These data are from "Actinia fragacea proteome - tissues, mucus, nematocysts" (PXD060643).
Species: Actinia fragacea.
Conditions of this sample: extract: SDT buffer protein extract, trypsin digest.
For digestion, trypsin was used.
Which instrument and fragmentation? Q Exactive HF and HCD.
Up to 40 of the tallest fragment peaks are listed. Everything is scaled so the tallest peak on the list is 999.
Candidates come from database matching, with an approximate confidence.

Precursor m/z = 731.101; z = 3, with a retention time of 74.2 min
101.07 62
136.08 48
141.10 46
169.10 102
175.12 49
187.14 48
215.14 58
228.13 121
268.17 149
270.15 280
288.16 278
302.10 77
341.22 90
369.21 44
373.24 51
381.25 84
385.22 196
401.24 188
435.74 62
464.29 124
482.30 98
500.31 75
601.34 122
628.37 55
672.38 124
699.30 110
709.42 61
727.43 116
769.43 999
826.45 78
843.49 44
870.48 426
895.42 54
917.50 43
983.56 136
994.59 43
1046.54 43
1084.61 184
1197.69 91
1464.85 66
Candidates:
1. SSIIVQVPAVITITPAGGNVVR | 99%
Modifications: none | Elemental formula: C98H171N27O29 | Calculated monoisotopic mass: 2190.2736 Da | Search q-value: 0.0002 | Order not shown by the fragments: S1-I3, P8-V10, G17-V21
Explained peaks:
ion	m/z
y1	175.12
y6	601.34
y7	672.38
y8	769.43
y8(2+)	385.22
y9	870.48
y9(2+)	435.74
y10	983.56
y11	1084.61
y12	1197.69
y15	1464.85
b3	288.16
b4	401.24
b5	500.31
b6	628.37
b7	727.43
b10	994.59
b3-18	270.15
b5-18	482.30
b7-18	709.42
a4	373.24
internal PA-28	141.10
internal PA	169.10
internal IT-28	187.14
internal IT	215.14
internal VQ	228.13
internal VPA	268.17
internal IVQ	341.22
internal PAVI	381.25
immonium Q	101.07